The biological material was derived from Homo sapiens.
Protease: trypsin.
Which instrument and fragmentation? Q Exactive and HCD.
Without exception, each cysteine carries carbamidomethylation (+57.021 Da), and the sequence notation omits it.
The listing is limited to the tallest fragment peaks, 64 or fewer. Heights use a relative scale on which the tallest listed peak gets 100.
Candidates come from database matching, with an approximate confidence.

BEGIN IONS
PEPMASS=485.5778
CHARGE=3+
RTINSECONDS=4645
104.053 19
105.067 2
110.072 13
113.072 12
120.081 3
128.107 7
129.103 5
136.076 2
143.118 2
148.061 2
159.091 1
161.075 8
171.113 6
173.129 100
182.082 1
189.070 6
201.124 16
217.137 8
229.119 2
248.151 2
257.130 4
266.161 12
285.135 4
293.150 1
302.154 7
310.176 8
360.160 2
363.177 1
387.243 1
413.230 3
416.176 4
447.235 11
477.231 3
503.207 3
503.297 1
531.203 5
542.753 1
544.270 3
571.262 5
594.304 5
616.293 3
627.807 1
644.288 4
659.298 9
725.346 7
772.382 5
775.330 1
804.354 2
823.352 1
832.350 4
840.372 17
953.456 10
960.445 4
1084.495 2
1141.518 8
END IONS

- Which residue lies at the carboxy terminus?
  That is tyrosine (Y).

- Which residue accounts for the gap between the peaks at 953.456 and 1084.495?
  Difference 131.039, in line with methionine (M) (residue mass 131.040).

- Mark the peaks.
  imm(M): 104.053
imm(H): 110.072
imm(F): 120.081
imm(Y): 136.076
internal IG-CO: 143.118
internal GM-CO: 161.075
internal IG: 171.113
a2: 173.129
y1: 182.082
internal GM: 189.070
b2: 201.124
internal ID: 229.119
internal HK: 266.161
internal FH: 285.135
y2-NH3: 293.150
internal IGM: 302.154
y2: 310.176
internal MID: 360.160
y5(2+): 363.177
internal FHK: 413.230
internal MFH: 416.176
y3: 447.235
y7(2+): 477.231
internal DMFH: 531.203
y8(2+): 542.753
internal MFHK: 544.270
y9(2+): 571.262
y4: 594.304
y10(2+): 627.807
y5: 725.346
y6-NH3: 823.352
y6: 840.372
y7: 953.456
y8: 1084.495
y9: 1141.518

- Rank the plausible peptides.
  SIIGMIDMFHKY
Estimated confidence: 0.99

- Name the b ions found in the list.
  b2.